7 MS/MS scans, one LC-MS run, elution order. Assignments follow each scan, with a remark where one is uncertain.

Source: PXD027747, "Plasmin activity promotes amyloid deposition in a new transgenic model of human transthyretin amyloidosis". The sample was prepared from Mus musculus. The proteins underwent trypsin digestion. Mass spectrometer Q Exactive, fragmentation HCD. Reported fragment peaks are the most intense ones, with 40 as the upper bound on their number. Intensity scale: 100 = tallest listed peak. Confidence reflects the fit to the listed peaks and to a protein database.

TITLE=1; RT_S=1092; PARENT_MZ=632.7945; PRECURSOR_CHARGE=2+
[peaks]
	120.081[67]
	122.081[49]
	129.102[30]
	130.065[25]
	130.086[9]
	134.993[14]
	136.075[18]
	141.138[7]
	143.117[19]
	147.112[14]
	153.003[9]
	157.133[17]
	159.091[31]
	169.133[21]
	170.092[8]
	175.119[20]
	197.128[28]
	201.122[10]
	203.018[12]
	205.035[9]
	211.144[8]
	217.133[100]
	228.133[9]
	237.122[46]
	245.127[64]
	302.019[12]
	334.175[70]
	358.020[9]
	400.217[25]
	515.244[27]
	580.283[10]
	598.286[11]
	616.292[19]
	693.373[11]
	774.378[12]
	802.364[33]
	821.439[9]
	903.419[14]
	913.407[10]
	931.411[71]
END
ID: KAADETWEPFA (99%)
Calculated mass: 1263.5772 Da | Explained intensity: 42% | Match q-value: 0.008
Peak identities:
ion	m/z
y2+	237.12
y3+	334.18
b5+	515.24
b6+	616.29
b7+	802.36
b8+	931.41
b6-H2O+	598.29
b8-H2O+	913.41
a7+	774.38
a8+	903.42
Imm-F	120.08
Imm-W	159.09

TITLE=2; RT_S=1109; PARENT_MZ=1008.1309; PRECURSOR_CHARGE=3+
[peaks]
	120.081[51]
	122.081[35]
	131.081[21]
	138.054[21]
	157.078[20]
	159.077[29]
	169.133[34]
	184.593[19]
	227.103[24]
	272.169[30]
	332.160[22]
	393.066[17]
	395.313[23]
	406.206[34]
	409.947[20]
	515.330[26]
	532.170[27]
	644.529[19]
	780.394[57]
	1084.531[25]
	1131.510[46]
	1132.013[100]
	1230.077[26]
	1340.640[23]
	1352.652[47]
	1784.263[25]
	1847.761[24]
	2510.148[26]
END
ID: SAAGFEPVPECSDGAIHSWAVEGPQPEPR as its M+2 isotope (60%)
Peak identities:
ion	m/z
y2+	272.17
y7+	780.39
y12+	1352.65
y21++	1131.51
b2+	159.08
a2+	131.08
internal PECSD	532.17
Imm-F	120.08
y21++ 13C	1132.01

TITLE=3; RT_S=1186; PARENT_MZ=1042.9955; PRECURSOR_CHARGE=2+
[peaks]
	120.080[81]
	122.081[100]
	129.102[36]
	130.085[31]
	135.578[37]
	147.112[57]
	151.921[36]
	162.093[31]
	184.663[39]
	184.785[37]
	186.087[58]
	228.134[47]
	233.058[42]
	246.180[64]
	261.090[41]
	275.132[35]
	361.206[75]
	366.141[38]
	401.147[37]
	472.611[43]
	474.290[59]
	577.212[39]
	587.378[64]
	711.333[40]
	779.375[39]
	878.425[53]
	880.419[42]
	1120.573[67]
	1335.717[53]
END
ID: CEMEQQSQEYQILLDVK as its M+1 isotope (90%)
Calculated mass: 2082.9602 Da | Explained intensity: 34% | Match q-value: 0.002
Peak identities:
ion	m/z
y1+	147.11
y2+	246.18
y3+	361.21
y4+	474.29
y5+	587.38
y11+	1335.72
b2+	233.06
y1-H2O+	129.10
y1-NH3+	130.09

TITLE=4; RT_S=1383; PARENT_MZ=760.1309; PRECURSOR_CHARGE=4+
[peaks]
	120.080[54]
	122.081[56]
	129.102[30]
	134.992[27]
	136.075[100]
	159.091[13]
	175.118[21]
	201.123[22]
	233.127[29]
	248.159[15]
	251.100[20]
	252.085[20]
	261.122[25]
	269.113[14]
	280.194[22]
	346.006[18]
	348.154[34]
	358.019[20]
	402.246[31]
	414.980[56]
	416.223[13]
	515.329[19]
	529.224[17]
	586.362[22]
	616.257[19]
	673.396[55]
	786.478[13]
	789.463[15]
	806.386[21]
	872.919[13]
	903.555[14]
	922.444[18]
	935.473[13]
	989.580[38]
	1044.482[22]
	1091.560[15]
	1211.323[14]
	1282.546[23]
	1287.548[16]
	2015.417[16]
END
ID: VGTKCCTLPEDQRLPCVEDYLSAILNR as its M+1 isotope (90%)
Calculated mass: 3035.4878 Da | Explained intensity: 36% | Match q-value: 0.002
Peak identities:
ion	m/z
y1+	175.12
y3+	402.25
y4+	515.33
y5+	586.36
y6+	673.40
y7+	786.48
b8+	806.39
b16++	872.92
b17++	922.44
b19++	1044.48
a2+	129.10
Imm-Y	136.08

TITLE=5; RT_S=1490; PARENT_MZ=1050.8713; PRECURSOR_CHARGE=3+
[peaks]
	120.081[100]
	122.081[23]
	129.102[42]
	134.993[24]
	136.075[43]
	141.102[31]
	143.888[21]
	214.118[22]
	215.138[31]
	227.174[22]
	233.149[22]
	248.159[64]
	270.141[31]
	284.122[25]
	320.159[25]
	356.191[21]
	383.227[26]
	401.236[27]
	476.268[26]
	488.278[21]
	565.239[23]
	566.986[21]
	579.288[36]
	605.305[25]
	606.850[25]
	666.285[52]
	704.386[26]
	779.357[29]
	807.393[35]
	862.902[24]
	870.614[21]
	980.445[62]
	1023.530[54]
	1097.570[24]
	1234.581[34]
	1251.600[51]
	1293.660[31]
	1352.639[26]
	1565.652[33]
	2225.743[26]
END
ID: ILVNQLSVDDVNVLTCATGTLSNLTCNNSK as its M+1 isotope (90%)
Calculated mass: 3148.5744 Da | Explained intensity: 32% | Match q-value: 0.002
Peak identities:
ion	m/z
y5+	565.24
y6+	666.29
y7+	779.36
y9+	980.45
y12+	1251.60
y13+	1352.64
b2+	227.17
b10+	1097.57
y1-H2O+	129.10
y12-NH3+	1234.58
b12-NH3+	1293.66
internal NQL	356.19

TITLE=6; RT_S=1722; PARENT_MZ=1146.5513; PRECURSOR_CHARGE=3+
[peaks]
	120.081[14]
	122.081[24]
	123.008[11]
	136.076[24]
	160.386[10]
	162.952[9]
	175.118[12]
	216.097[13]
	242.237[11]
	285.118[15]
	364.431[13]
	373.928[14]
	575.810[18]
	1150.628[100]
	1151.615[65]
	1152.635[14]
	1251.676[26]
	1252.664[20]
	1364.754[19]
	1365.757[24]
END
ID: SQSFVGEFSDLYM[Oxidation]WDYVLTPQDILFVYR as its M+3 isotope (55%)
Peak identities:
ion	m/z
y1+	175.12
y9+	1150.63
y9++	575.81
y10+	1251.68
y11+	1364.75
b2+	216.10
b3-H2O+	285.12
Imm-F	120.08
Imm-Y	136.08
y11+ 13C	1365.76

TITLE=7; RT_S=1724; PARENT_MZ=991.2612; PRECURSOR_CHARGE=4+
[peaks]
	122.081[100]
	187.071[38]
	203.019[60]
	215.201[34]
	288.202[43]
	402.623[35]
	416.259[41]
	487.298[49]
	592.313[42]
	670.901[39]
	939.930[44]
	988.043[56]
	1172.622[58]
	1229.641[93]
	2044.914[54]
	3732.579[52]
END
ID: ASLEGNLAETENRYCVQLSQIQGLIGSVEEQLAQLR as its M+2 isotope (55%)
Peak identities:
ion	m/z
y2+	288.20
y3+	416.26
y4+	487.30
y10+	1172.62
y11+	1229.64
b17++	939.93